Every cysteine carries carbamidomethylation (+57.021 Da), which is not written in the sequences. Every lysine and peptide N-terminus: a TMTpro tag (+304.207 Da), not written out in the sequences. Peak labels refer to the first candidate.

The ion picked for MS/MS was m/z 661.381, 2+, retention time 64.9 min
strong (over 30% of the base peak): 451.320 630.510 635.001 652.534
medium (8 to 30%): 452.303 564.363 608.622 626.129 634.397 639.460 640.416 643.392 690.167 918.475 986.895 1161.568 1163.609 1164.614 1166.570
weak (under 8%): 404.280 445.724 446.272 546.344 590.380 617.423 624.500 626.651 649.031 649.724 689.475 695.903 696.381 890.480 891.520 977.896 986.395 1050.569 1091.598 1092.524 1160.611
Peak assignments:
918.475: y8
404.280: b1
1050.569: b7
Best hit: VNVFNATPR - 90%
Modified residues: only the fixed ones | From protein: LytR/CpsA/Psr regulator C-terminal domain-containing protein (KY5_3922, A0A291QAV7) | Protein positions: 104-112 | Stretches of unproven order: N2-T7, P8-R9

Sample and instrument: In terms of species, the sample is from Streptomyces formicae. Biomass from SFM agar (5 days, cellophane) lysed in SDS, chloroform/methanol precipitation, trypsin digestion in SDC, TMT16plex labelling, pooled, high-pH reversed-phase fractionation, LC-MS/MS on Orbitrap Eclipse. Conditions of this sample: material: whole-cell biomass; medium: SFM agar; time: 5 days growth. The digest was prepared with trypsin. The instrument was Orbitrap Eclipse, and the fragmentation method was CID.